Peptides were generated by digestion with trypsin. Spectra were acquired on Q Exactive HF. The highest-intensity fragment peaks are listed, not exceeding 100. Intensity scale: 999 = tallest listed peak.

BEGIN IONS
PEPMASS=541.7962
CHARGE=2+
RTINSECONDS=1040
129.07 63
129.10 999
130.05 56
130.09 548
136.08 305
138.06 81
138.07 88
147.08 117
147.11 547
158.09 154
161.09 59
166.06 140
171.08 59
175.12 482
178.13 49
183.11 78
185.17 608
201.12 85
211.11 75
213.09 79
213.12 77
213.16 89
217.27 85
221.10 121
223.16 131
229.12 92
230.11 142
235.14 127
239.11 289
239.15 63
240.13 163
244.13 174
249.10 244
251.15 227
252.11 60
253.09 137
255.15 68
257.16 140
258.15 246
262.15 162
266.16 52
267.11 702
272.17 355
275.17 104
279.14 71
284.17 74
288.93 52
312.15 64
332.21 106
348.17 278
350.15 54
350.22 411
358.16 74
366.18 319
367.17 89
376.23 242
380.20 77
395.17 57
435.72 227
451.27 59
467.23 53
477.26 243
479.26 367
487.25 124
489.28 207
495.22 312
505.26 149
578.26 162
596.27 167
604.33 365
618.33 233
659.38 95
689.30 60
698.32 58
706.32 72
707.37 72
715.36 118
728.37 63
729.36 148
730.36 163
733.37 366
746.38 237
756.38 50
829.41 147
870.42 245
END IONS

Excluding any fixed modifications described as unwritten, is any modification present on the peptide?
No modification to report.

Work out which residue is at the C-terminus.
Lysine (K).

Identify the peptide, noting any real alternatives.
VIHEVETQK
Assignment confidence: secure, 99%

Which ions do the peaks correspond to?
{"129.10": "y1-H2O", "185.17": "a2", "130.09": "y1-NH3", "147.11": "y1", "350.22": "b3", "479.26": "b4", "733.37": "y6", "604.33": "y5", "366.18": "int. HEV", "495.22": "int. HEVE", "348.17": "int. HEV-H2O", "258.15": "y2-NH3", "870.42": "y7", "376.23": "y3", "435.72": "y7^2+", "244.13": "y4-H2O^2+", "240.13": "b4^2+", "505.26": "y4", "257.16": "y2-H2O", "487.25": "y4-H2O", "715.36": "y6-H2O", "332.21": "b3-H2O", "275.17": "y2", "213.16": "b2", "380.20": "int. IHE", "358.16": "int. EVE", "707.37": "b6", "451.27": "a4"}